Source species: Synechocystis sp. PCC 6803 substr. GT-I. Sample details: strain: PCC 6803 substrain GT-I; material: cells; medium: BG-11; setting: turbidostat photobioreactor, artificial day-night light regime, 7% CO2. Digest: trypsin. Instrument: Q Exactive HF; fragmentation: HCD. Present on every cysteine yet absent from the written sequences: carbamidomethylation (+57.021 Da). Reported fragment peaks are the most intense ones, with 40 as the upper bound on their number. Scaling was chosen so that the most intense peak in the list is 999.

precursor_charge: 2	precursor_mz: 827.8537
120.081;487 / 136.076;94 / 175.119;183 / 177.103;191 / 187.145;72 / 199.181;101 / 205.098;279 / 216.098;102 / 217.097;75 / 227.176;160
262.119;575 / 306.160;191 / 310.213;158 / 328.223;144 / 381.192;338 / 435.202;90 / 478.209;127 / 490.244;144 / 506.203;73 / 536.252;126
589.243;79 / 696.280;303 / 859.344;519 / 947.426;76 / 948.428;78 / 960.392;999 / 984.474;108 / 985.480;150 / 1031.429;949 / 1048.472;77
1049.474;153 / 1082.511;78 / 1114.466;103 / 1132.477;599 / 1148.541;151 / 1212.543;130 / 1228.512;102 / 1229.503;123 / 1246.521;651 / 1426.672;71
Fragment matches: 120.08 [immonium F]; 136.08 [immonium Y]; 175.12 [y(1)]; 177.10 [a(2)]; 205.10 [b(2)]; 216.10 [int NT]; 262.12 [b(3)]; 306.16 [y(2)]; 435.20 [y(3)]; 506.20 [b(5)-NH3]; 536.25 [y(4)]; 696.28 [y(5)]; 859.34 [y(6)]; 960.39 [y(7)]; 1031.43 [y(8)]; 1114.47 [y(9)-H2O]; 1132.48 [y(9)]; 1228.51 [y(10)-H2O]; 1229.50 [y(10)-NH3]; 1246.52 [y(10)]
Peptide call: FGGFNTATYCTEMR (prob. 99%)
Modifications: only the fixed ones; Precursor mass error: +0.8 ppm; Bonds covered: 12 of 13; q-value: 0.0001; Protein: Chromophore lyase CpcS/CpeS 2 (cpcS2, P73092); Organism: Synechocystis sp.